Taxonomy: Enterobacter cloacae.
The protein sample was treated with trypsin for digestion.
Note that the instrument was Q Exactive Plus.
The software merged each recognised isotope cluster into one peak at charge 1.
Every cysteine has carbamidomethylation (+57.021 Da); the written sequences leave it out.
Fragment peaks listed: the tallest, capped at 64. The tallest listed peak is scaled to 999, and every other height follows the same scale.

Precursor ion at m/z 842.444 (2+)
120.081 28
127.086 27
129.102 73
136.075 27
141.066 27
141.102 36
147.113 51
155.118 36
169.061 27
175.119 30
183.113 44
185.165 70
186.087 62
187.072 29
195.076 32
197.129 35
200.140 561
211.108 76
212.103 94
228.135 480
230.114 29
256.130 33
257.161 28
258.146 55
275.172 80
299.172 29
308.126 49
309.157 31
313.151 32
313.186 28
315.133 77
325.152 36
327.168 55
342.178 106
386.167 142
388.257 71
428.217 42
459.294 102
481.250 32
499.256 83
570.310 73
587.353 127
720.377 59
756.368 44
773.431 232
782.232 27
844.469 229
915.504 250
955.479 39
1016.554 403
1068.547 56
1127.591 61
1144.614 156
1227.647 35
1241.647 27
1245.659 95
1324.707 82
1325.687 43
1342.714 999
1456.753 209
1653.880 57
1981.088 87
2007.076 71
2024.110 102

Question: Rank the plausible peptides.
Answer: NINPTQTAAWQALQK
Confidence: 99%
Could also be: none found

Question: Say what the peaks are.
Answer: 129.102 [y_1-H2O] | 147.113 [y_1] | 200.140 [a_2] | 211.108 [b_2-NH3] | 212.103 [internal NP] | 228.135 [b_2] | 230.114 [internal TQ] | 257.161 [y_2-H2O] | 258.146 [y_2-NH3] | 275.172 [y_2] | 309.157 [internal PTQ-H2O] | 313.151 [internal NPT] | 313.186 [internal QAL] | 325.152 [b_3-NH3] | 327.168 [internal PTQ] | 342.178 [b_3] | 388.257 [y_3] | 428.217 [internal PTQT] | 459.294 [y_4] | 499.256 [internal PTQTA] | 587.353 [y_5] | 773.431 [y_6] | 844.469 [y_7] | 915.504 [y_8] | 1016.554 [y_9] | 1127.591 [y_10-NH3] | 1144.614 [y_10] | 1227.647 [y_11-H2O] | 1245.659 [y_11] | 1324.707 [y_12-H2O] | 1325.687 [y_12-NH3] | 1342.714 [y_12] | 1456.753 [y_13]

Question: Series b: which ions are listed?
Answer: b2 and b3.